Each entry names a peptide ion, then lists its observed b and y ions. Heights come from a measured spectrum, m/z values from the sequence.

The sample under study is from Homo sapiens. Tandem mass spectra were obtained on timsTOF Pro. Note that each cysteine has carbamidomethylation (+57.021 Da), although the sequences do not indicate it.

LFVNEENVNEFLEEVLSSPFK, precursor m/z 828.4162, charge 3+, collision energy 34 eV
294.1812, 42 [y2]
474.2711, 21 [b4]
478.2660, 48 [y4]
518.2715, 100 [y9++]
565.2980, 40 [y5]
603.3137, 31 [b5]
678.3821, 31 [y6]
777.4505, 21 [y7]
846.3992, 71 [b7]
945.4677, 55 [b8]
1035.5356, 23 [y9]
1059.5105, 64 [b9]
1148.6198, 30 [y10]
1188.5531, 34 [b10]

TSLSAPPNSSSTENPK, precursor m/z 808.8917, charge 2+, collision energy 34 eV
302.1711, 66 [b3]
389.2031, 75 [b4]
460.2402, 100 [b5]
675.3308, 67 [y6]
849.3948, 64 [y8]
1157.5433, 86 [y11]
1228.5804, 45 [y12]

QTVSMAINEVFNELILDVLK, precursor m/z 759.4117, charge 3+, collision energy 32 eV
260.1969, 30 [y2]
416.2140, 56 [b4]
474.2922, 61 [y4]
528.8186, 88 [y9++]
547.2545, 53 [b5]
587.3763, 42 [y5]
602.3528, 52 [y10++]
618.2916, 65 [b6]
651.8870, 29 [y11++]
700.4603, 23 [y6]
731.3756, 100 [b7]
813.5444, 51 [y7]
845.4186, 72 [b8]
942.5870, 26 [y8]
974.4612, 57 [b9]
1056.6299, 10 [y9]
1073.5295, 35 [b10]
1203.6984, 51 [y10]

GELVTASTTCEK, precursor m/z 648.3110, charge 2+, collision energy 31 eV
300.1554, 40 [b3]
500.2715, 82 [b5]
571.3086, 100 [b6]
638.2814, 46 [y5]
725.3134, 45 [y6]
796.3505, 24 [y7]
897.3983, 31 [y8]
1109.5507, 41 [y10]

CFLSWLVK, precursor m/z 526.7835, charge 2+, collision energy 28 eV
359.2653, 100 [y3]
421.1904, 6 [b3]
508.2224, 62 [b4]
545.3446, 46 [y4]
632.3766, 31 [y5]
694.3018, 76 [b5]
745.4607, 72 [y6]
892.5291, 29 [y7]

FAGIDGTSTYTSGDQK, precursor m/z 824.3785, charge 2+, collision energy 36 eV
275.1714, 49 [y2]
276.1343, 81 [b3]
389.2183, 27 [b4]
447.2198, 29 [y4]
504.2453, 18 [b5]
534.2518, 67 [y5]
635.2995, 49 [y6]
662.3144, 35 [b7]
749.3464, 75 [b8]
798.3629, 100 [y7]
850.3941, 12 [b9]
899.4105, 32 [y8]
986.4425, 23 [y9]
1087.4902, 30 [y10]
1114.5051, 30 [b11]
1144.5117, 23 [y11]
1201.5371, 29 [b12]
1259.5386, 26 [y12]
1373.5856, 31 [b14]
1500.6813, 55 [y15]

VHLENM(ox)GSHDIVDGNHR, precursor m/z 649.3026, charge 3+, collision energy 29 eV
237.1346, 49 [b2]
350.2187, 49 [b3]
483.2422, 52 [y4]
511.2296, 39 [b9++]
531.7574, 45 [y9++]
568.7431, 74 [b10++]
575.2734, 70 [y10++]
625.2852, 39 [b11++]
677.3019, 59 [y12++]
697.3376, 100 [y6]
740.3396, 23 [b6]
798.8446, 48 [y14++]
810.4217, 77 [y7]
855.3867, 72 [y15++]
925.4486, 43 [y8]
1062.5076, 55 [y9]
1206.5610, 22 [y11]

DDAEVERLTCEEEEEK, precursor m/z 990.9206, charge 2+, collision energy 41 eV
276.1554, 96 [y2]
431.1409, 78 [b4]
534.2406, 100 [y4]
792.3257, 67 [y6]
1029.4847, 94 [b9]